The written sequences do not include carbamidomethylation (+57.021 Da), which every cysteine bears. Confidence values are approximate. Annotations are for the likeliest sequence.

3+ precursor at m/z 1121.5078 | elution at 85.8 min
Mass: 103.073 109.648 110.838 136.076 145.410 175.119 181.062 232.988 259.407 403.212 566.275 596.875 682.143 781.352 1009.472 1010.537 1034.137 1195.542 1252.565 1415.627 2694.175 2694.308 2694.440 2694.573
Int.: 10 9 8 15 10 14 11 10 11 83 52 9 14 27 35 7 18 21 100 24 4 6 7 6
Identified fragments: {"175.119": "y1+ +R", "403.212": "y3+ +PM", "566.275": "y4+ +Y", "781.352": "y6+ +SQ", "1009.472": "y8+ +DL", "1195.542": "y9+ +W", "1252.565": "y10+ +G", "1415.627": "y11+ +Y", "136.076": "imm. Y"}
Proposed peptide: LVQAM(+15.99)ETIDQINEEETSYGWDLSQYPMR (confidence 90%)
PTMs: oxidation on M5 | Molecular formula: C145H220N36O52S2 | Calculated monoisotopic mass: 3361.5119 Da | Precursor error: -3.1 ppm | Matched intensity: 73% | Bonds covered: 8 of 27 | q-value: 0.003 | Species: Drosophila melanogaster | Neutral mass: 3361.502 Da

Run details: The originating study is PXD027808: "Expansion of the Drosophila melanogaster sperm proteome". Sample species: Drosophila melanogaster. Sample conditions: strain: w1118; material: sperm from seminal vesicles; time: 7 days old; medium: cornmeal medium. Peptides were generated by digestion with trypsin. MS used: Q Exactive.